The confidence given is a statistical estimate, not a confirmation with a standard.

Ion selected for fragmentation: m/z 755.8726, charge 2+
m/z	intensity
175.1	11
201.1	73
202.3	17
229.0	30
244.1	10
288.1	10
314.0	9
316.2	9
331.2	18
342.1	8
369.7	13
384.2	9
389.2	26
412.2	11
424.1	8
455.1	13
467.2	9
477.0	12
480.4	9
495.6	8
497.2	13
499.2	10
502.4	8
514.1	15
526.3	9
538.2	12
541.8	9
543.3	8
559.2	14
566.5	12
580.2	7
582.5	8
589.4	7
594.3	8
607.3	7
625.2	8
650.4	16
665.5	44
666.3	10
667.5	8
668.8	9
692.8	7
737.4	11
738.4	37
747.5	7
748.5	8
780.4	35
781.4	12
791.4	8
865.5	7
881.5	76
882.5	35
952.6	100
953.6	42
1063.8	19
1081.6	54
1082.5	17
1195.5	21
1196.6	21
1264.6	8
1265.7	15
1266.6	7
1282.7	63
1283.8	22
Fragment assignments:
175.1 y1+
389.2 y3+
502.4 y4+
665.5 y5+
780.4 y6+
881.5 y7+
952.6 y8+
477.0 y8++
1081.6 y9+
1195.5 y10+
1282.7 y11+
229.0 b2+
316.2 b3+
559.2 b5+
589.4 y10-H2O++
1264.6 y11-H2O+
1265.7 y11-NH3+
412.2 b4-H2O+
201.1 a2+
288.1 y2+ or a3+
666.3 y5+ M+1
781.4 y6+ M+1
882.5 y7+ M+1
953.6 y8+ M+1
1082.5 y9+ M+1
1266.6 y11-NH3+ M+1
1283.8 y11+ M+1
Shortlist: {"DLSNEATDYLTIR": 0.99}
PTMs: none
Bond coverage: 10 of 12
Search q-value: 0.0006
Neutral mass: 1509.731 Da
Order taken from the database: D1-L2, T11-I12

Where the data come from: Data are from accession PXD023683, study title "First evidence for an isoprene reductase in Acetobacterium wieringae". Recorded for this sample: organism: enrichment culture (Acetobacterium wieringae and Comamonas sp.); material: cells; medium: H2/bicarbonate minimal medium; treatment: isoprene; time: 10 days. The protease used was trypsin. Acquisition: HCD on Orbitrap Fusion Lumos. Fragment m/z values are accurate only to about 0.5.